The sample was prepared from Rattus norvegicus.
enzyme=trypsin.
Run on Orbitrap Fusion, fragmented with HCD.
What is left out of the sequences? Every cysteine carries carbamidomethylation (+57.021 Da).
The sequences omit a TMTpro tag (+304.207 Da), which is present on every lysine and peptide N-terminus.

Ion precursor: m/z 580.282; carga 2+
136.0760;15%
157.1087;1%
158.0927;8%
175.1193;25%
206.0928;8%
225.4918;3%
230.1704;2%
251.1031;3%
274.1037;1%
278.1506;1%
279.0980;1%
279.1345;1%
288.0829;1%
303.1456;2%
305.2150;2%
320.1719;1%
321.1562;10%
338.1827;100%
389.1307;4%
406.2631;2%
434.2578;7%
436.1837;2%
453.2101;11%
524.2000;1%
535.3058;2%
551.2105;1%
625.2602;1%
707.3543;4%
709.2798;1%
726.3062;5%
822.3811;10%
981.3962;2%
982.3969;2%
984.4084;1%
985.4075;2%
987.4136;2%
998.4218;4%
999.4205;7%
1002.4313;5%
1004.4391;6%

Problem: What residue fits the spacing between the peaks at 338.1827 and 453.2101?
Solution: With a residue mass of 115.0269, aspartate (D) matches the gap of 115.0274.

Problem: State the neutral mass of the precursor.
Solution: In daltons, 1158.549, from (m/z − 1.00728) × 2.

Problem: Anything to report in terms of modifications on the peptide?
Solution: No, there is none to report.

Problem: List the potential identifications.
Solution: ETGDDYR
Est. probability: 99%

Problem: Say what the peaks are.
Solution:
| m/z | ion |
|---|---|
| 136.0760 | imm(Y) |
| 157.1087 | y1-H2O+ |
| 158.0927 | y1-NH3+ |
| 175.1193 | y1+ |
| 251.1031 | int(DY-CO) |
| 274.1037 | int(TGD) |
| 279.0980 | int(DY) |
| 288.0829 | int(GDD) |
| 305.2150 | tag ion |
| 320.1719 | y2-H2O+ |
| 321.1562 | y2-NH3+ |
| 338.1827 | y2+ |
| 389.1307 | int(TGDD) |
| 406.2631 | a1+ |
| 434.2578 | b1+ |
| 436.1837 | y3-NH3+ |
| 453.2101 | y3+ |
| 535.3058 | b2+ |
| 551.2105 | y4-NH3+ |
| 625.2602 | y5+ |
| 707.3543 | b4+ |
| 709.2798 | y6-NH3+ |
| 726.3062 | y6+ |
| 822.3811 | b5+ |

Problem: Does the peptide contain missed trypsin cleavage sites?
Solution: It has none.

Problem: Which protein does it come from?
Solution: m7GpppX diphosphatase (Dcps, Q8K4F7), residues 152 to 158 (not unique: other genes encoding it, 1).

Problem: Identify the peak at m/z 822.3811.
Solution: Identity of m/z 822.3811: b5+ - the first 5 residues (ETGDD), charge 1+.